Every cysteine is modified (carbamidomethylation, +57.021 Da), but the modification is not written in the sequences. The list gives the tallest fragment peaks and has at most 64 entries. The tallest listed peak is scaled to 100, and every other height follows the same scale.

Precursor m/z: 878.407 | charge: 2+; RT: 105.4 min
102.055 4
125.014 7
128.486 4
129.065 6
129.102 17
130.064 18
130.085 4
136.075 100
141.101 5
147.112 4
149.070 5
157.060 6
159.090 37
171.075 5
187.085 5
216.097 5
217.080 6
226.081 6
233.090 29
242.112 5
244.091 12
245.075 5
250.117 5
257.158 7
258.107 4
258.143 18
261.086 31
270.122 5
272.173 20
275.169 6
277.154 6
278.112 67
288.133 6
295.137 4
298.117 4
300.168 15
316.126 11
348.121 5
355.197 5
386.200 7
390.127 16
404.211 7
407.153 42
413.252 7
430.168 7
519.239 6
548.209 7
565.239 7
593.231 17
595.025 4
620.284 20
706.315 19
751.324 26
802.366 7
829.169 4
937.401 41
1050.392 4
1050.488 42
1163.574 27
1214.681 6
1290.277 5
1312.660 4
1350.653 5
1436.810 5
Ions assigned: imm. E at 102.055; y1-H2O+ at 129.102; y1-NH3+ at 130.085; imm. Y at 136.075; y1+ at 147.112; imm. W at 159.090; NE-CO internal at 216.097; TD internal at 217.080; NE-H2O internal at 226.081; NE internal at 244.091; DE internal at 245.075; a2+ at 250.117; y2-H2O+ at 257.158; EQ internal at 258.107; y2-NH3+ at 258.143; b2-NH3+ at 261.086; WI-CO internal at 272.173; y2+ at 275.169; b2+ at 278.112; EW-CO internal at 288.133; EW-H2O internal at 298.117; WI internal at 300.168; EW internal at 316.126; MTD internal at 348.121; y3-H2O+ at 386.200; b3-NH3+ at 390.127; y3+ at 404.211; b3+ at 407.153; WIL internal at 413.252; NEW internal at 430.168; y4+ at 519.239; a4+ at 565.239; b4+ at 593.231; y5+ at 620.284; b5+ at 706.315; y6+ at 751.324; b6-NH3+ at 802.366; y7+ at 937.401; y8+ at 1050.488; y9+ at 1163.574
Potential peptides: {"YNEWILWMTDEQK": 0.99}
Matched intensity: 81%; Bond coverage: 11 of 12; Source protein: Polyprotein allergen nematode domain-containing protein (Bma-npa-1, A0A4E9FPK7); Organism: Brugia malayi; Observed mass: 1754.799 Da

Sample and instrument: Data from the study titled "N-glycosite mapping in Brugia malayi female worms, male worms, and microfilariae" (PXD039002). Sample: Brugia malayi. The enzyme used for digestion was trypsin. The mass spectrometer used was Q Exactive, with HCD as the fragmentation method.